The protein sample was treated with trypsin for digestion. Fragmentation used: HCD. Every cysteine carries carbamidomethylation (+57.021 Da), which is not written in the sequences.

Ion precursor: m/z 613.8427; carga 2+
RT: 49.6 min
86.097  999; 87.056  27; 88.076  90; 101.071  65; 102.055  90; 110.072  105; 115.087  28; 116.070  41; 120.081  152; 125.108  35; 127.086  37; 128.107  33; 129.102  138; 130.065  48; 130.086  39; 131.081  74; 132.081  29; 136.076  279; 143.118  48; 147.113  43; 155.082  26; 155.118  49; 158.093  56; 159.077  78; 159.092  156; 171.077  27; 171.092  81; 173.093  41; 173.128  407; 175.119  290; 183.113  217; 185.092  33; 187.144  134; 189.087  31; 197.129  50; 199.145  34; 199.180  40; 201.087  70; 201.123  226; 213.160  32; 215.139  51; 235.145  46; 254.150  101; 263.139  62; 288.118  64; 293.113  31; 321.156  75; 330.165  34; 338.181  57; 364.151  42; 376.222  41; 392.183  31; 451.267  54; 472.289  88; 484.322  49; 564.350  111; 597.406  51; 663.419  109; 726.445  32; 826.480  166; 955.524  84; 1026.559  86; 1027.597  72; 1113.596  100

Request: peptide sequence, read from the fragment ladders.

In neutral form, the 2+ precursor at m/z 613.8427 has a mass of 1225.671 Da.

y ladder, read from the C-terminal end, beginning with water plus a proton (19.018):
y1 175.119: +156.101 = R
y2 338.181: +163.062 = Y
y3 451.267: +113.086 = L/I
y4 564.350: +113.083 = L/I
y5 663.419: +99.069 = V
y6 826.480: +163.061 = Y
y7 955.524: +129.044 = E
y8 1026.559: +71.035 = A
y9 1113.596: +87.037 = S
From the last y ion to the intact peptide (MH+): 113.08 = L/I

Peptide match LSAEYVLLYR; calc. mass 1225.671 Da. Note that the steps do not separate L from I.

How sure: firm
Peaks accounted for:
| m/z | ion |
|---|---|
| 86.097 | imm. L/I |
| 102.055 | imm. E |
| 131.081 | internal-SA-CO |
| 136.076 | imm. Y |
| 158.093 | y1-NH3 |
| 159.077 | internal-SA |
| 173.093 | internal-AE-CO |
| 173.128 | a2 |
| 175.119 | y1 |
| 183.113 | b2-H2O |
| 201.087 | internal-AE |
| 201.123 | b2 |
| 213.160 | internal-VL |
| 235.145 | internal-YV-CO |
| 254.150 | b3-H2O |
| 263.139 | internal-YV |
| 288.118 | internal-SAE |
| 293.113 | internal-EY |
| 321.156 | y2-NH3 |
| 338.181 | y2 |
| 364.151 | internal-AEY |
| 376.222 | internal-YVL |
| 392.183 | internal-EYV |
| 451.267 | y3 |
| 564.350 | y4 |
| 663.419 | y5 |
| 826.480 | y6 |
| 955.524 | y7 |
| 1026.559 | y8 |
| 1113.596 | y9 |